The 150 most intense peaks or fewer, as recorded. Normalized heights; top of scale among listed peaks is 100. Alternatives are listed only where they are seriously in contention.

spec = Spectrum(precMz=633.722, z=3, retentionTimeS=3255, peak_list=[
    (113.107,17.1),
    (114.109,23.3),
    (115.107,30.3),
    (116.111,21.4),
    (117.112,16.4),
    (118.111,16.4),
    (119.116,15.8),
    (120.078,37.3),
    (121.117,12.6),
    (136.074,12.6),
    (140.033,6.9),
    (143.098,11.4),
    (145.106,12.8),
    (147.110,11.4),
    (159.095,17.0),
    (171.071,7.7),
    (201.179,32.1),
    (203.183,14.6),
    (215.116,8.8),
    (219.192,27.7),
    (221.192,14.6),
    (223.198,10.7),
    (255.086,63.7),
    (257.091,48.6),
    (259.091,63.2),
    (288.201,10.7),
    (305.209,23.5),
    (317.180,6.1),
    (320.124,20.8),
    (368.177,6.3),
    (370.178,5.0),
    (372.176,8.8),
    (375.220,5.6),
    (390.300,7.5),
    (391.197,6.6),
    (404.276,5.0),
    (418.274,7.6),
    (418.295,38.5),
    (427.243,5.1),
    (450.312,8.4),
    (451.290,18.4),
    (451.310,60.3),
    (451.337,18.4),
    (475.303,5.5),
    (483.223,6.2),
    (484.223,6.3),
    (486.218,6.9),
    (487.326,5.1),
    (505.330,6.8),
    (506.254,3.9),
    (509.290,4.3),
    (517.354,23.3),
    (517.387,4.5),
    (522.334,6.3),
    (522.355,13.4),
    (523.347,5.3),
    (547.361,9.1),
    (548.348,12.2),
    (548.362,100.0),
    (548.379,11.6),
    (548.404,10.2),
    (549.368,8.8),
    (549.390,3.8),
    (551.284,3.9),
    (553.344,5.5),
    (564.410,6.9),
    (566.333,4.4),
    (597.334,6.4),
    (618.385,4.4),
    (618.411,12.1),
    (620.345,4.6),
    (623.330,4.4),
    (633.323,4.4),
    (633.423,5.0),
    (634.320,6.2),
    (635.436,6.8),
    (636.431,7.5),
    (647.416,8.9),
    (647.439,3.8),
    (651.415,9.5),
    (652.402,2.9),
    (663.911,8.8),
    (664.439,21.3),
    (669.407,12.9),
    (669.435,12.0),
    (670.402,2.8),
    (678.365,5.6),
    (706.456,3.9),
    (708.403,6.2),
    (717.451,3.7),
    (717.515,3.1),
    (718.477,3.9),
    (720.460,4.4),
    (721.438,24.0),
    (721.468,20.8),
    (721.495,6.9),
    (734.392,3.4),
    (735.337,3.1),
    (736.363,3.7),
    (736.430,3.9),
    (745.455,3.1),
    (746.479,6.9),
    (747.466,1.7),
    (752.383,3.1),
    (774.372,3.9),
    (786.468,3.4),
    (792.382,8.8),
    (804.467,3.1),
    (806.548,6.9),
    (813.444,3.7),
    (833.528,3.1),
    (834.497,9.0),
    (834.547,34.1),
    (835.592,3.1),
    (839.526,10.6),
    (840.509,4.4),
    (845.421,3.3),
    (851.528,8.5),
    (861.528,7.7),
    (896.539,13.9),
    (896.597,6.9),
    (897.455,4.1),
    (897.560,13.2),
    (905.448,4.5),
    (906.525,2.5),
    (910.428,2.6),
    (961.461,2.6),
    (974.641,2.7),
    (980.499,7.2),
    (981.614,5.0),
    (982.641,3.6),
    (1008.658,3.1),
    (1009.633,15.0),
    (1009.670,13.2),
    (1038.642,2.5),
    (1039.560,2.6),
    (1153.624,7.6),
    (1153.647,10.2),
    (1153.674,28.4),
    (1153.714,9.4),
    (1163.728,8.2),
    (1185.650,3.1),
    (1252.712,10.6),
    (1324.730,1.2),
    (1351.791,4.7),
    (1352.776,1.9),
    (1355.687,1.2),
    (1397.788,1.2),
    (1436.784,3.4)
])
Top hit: (itraq8)-IVFGLFGDVVPK(itraq8)
Match probability: 99%
PTMs: an iTRAQ 8-plex tag on the N-terminus and an iTRAQ 8-plex tag on K12; Calculated monoisotopic mass: 1898.1491 Da; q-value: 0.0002; Neutral mass: 1898.144 Da
Annotated peaks: 451.310 y1 | 418.295 b1 | 834.547 b5 | 115.107 tag reporter | 114.109 tag reporter | 517.354 b2 | 116.111 tag reporter | 664.439 b3 | 721.468 b4 | 113.107 tag reporter | 118.111 tag reporter | 117.112 tag reporter | 119.116 tag reporter | 121.117 tag reporter | 548.379 y2 | 1252.712 b9 | 1153.647 b8 | 861.528 y5 | 390.300 a1 | 636.431 a3 | 806.548 a5 | 981.614 b6 | 1351.791 b10 | 647.439 y3 | 1038.642 b7

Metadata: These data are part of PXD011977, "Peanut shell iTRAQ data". This sample is of Arachis hypogaea origin. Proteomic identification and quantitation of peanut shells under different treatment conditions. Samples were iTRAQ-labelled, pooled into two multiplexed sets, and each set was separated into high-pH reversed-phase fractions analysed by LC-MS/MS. Sample conditions: run type: fraction series; material: shell; extract: high-pH reversed-phase peptide fraction; itraq channels: mixed treatment conditions. Proteolysis was carried out with trypsin. Measured on TripleTOF 5600.